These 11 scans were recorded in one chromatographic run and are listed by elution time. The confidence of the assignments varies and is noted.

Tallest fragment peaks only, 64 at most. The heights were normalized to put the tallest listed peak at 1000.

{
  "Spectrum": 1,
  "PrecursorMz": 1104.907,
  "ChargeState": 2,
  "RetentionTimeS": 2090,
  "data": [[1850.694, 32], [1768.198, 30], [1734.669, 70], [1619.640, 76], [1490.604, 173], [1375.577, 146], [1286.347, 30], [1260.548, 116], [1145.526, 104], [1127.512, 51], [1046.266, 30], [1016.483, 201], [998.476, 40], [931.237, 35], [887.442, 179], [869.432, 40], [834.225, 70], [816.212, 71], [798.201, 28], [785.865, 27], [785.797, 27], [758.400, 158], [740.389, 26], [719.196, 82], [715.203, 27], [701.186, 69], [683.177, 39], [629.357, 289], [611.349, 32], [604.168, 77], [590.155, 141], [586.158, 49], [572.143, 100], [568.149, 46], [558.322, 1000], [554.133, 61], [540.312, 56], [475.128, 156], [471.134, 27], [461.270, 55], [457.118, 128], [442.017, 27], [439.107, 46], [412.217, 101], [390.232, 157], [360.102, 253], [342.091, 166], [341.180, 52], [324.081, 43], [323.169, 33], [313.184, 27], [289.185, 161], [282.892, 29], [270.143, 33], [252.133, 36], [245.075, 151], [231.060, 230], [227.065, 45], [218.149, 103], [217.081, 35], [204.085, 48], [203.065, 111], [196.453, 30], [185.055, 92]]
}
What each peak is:
mz,ion
231.060,b2 +DD
203.065,a2
Candidate sequences:
1. DDRAAC[Carbamidomethyl]C[Carbamidomethyl]SC[Carbamidomethyl]SASC[Carbamidomethyl]LC[Carbamidomethyl]MER, probability 0.50

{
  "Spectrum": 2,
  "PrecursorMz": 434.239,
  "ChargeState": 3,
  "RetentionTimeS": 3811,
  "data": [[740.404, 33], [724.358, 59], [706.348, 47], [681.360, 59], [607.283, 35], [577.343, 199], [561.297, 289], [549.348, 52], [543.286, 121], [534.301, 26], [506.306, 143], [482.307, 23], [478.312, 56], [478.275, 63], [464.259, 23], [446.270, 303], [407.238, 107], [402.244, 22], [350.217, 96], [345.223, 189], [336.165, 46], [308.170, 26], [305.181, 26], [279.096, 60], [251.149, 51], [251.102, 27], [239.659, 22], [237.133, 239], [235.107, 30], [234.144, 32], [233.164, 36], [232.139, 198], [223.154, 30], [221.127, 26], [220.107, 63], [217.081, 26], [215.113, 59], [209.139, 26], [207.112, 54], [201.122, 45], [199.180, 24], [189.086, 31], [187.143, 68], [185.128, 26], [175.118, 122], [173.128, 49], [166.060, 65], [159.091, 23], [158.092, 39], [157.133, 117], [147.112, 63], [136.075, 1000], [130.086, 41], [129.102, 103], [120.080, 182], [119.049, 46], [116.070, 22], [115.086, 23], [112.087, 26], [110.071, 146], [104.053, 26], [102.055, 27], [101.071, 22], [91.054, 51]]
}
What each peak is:
mz,ion
147.112,y1 +K
446.270,y5
217.081,b2 +TD
129.102,y1-H2O
130.086,y1-NH3
534.301,y10-NH3^2
189.086,a2
101.071,Q immonium
102.055,E immonium
112.087,R-NH3 immonium
Candidate sequences:
1. TDERKPQKGGGK, probability 0.30

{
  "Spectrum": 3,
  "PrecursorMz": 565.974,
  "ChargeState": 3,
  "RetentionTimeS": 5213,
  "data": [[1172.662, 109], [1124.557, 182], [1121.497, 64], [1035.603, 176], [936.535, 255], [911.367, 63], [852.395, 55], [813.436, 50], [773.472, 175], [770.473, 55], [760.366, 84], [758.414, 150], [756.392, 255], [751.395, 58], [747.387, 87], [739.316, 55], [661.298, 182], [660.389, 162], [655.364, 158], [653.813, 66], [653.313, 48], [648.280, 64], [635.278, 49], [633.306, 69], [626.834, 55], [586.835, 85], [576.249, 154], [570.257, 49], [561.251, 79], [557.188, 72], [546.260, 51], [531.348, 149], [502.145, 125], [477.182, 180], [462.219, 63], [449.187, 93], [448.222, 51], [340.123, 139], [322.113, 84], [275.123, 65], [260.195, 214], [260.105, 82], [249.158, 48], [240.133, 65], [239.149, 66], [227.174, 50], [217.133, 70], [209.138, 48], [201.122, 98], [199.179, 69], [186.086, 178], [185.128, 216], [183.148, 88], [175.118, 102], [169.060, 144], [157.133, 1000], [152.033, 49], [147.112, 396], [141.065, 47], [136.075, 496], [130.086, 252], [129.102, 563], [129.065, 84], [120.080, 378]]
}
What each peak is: no assignments
Candidate sequences: none found

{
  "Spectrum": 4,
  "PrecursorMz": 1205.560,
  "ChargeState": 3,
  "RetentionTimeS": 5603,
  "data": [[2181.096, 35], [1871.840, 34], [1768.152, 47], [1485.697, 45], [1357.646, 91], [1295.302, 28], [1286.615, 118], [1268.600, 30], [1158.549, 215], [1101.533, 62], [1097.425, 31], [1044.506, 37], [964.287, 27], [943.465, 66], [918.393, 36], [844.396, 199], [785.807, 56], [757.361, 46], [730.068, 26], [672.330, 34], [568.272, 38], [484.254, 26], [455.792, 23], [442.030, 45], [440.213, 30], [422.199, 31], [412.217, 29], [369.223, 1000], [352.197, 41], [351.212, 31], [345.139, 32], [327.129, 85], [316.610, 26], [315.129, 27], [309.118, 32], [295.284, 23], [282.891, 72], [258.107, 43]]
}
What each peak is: no assignments
Candidate sequences: unknown

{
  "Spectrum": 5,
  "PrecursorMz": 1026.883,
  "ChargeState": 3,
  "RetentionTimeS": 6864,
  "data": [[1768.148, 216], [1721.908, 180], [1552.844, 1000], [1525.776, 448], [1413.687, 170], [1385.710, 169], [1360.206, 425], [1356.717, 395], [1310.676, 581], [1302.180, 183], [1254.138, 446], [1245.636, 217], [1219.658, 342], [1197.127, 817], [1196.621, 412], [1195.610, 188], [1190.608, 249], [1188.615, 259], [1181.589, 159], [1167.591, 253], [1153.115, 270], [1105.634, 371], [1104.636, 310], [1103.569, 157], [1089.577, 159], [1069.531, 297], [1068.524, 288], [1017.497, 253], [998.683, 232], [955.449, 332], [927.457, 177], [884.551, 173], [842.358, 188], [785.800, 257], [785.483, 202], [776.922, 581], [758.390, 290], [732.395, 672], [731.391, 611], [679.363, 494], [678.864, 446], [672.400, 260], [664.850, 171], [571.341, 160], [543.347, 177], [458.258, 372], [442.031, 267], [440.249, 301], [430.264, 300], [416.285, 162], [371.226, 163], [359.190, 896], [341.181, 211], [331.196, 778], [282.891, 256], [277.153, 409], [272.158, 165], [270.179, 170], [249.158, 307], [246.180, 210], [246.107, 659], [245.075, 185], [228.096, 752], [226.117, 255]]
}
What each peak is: no assignments
Candidate sequences: no reliable match

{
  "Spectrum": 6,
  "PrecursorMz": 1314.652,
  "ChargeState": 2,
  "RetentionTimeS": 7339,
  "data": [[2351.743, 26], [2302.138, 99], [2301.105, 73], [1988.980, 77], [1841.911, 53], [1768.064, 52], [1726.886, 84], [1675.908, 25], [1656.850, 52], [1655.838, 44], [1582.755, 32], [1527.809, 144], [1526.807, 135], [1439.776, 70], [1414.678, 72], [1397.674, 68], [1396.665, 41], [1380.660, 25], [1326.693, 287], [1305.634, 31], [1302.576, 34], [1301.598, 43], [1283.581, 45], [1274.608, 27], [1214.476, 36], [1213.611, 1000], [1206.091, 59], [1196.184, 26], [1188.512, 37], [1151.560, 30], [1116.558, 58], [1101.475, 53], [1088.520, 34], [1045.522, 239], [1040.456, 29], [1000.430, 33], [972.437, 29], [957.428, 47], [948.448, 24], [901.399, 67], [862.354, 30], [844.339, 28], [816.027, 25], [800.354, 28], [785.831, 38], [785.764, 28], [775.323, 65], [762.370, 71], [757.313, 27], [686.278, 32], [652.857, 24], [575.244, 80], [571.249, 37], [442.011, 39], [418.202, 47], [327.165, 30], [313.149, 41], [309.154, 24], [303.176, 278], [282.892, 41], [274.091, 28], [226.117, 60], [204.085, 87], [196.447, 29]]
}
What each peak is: no assignments
Candidate sequences: none found
Seems to contain ions of: TPQPSQFDAESILPAPSVTGSVDGAR (2+), giving y3 303.176, b3 327.165, y4 418.202, y8 762.370, b8 901.399, b9 972.437, y11 1045.522, y12 1116.558, b11 1188.512, y13 1213.611, b12 1301.598, y14 1326.693, b13 1414.678, y15 1439.776, y18 1726.886, y20 1988.980

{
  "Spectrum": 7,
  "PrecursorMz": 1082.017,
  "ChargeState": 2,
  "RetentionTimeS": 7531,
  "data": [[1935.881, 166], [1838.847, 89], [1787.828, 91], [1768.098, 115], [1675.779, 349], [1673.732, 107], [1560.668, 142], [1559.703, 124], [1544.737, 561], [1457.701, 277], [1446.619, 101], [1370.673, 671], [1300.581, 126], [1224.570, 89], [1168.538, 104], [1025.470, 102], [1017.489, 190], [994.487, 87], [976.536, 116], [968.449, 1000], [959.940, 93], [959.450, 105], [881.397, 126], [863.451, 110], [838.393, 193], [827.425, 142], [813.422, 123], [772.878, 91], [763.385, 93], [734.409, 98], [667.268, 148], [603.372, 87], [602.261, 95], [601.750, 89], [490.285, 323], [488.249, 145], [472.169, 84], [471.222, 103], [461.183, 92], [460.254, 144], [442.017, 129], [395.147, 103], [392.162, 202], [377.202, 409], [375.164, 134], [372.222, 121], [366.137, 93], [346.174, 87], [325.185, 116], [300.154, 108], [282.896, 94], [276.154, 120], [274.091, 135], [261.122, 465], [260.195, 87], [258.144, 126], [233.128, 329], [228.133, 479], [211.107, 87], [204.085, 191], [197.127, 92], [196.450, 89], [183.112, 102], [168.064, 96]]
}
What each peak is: no assignments
Candidate sequences: none found

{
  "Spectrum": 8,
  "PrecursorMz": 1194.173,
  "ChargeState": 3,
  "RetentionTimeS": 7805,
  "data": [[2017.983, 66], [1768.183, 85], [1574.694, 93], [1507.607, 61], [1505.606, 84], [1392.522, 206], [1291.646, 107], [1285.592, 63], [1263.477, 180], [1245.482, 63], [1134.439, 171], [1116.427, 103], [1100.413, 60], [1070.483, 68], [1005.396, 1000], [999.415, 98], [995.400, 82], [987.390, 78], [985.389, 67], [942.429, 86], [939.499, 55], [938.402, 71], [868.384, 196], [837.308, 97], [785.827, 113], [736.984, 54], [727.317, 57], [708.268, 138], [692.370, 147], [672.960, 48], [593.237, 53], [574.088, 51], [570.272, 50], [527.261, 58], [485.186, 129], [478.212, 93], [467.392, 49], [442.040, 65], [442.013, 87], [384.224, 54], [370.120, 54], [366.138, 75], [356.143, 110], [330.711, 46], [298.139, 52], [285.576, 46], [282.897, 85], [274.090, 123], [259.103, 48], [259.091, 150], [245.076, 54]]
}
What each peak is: no assignments
Candidate sequences: not identified

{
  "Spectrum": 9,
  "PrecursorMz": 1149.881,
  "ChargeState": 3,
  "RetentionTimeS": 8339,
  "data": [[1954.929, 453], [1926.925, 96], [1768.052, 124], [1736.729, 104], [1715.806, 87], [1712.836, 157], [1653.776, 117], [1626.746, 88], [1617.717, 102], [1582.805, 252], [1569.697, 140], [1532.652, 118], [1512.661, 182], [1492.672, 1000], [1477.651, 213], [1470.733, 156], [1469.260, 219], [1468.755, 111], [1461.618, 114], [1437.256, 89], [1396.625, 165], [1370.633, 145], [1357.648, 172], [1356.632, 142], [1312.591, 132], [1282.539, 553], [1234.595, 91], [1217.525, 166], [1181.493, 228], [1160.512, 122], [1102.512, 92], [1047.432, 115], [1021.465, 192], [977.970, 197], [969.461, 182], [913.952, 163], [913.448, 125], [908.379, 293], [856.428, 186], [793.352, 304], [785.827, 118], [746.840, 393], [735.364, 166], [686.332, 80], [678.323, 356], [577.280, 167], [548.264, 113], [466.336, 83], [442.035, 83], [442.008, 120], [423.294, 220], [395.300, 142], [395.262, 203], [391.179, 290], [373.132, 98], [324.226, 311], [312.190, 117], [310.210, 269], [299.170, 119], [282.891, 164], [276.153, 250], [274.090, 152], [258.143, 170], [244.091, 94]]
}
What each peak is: no assignments
Candidate sequences: no reliable match

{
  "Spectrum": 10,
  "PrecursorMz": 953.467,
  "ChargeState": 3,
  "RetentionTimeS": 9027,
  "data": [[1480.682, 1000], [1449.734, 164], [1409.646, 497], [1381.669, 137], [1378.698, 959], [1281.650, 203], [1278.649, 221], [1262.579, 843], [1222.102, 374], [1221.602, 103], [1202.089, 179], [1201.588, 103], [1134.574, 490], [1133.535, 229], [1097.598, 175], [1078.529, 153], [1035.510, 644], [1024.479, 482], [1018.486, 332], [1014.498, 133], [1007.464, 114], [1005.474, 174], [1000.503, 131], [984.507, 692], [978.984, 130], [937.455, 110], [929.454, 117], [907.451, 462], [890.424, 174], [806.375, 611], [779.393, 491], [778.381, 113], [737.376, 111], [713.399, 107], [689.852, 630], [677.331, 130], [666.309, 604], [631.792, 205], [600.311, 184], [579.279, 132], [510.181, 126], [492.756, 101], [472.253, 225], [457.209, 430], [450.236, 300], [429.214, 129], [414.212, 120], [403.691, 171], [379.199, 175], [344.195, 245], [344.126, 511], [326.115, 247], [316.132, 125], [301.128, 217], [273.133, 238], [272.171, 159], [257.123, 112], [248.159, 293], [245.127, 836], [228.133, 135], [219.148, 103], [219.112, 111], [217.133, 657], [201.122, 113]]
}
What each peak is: no assignments
Candidate sequences: unidentified

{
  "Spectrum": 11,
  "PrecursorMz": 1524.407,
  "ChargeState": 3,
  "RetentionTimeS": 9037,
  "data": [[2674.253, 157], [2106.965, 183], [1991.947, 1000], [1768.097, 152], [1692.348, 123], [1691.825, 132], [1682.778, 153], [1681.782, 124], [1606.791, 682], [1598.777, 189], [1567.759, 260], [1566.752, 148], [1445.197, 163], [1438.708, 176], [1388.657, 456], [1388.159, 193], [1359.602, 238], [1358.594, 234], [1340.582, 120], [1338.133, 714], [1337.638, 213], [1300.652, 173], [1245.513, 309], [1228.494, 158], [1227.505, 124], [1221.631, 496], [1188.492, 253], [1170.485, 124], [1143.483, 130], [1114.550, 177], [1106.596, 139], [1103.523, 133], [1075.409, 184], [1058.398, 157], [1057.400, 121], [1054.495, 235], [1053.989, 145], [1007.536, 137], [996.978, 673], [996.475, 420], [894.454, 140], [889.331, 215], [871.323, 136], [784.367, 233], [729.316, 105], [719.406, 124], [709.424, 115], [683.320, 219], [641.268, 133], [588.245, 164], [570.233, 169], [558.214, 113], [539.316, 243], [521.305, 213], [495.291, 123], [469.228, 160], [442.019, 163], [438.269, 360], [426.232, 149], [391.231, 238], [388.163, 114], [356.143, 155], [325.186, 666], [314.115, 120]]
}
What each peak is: no assignments
Candidate sequences: unassigned

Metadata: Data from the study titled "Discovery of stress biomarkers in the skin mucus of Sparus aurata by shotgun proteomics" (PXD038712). This sample is of Sparus aurata origin. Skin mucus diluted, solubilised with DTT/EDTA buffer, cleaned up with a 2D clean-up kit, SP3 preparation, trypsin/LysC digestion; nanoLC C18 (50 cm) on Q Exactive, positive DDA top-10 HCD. The sample: material: skin mucus; treatment: hypoxia. The protein sample was treated with trypsin for digestion. Instrument used: Q Exactive.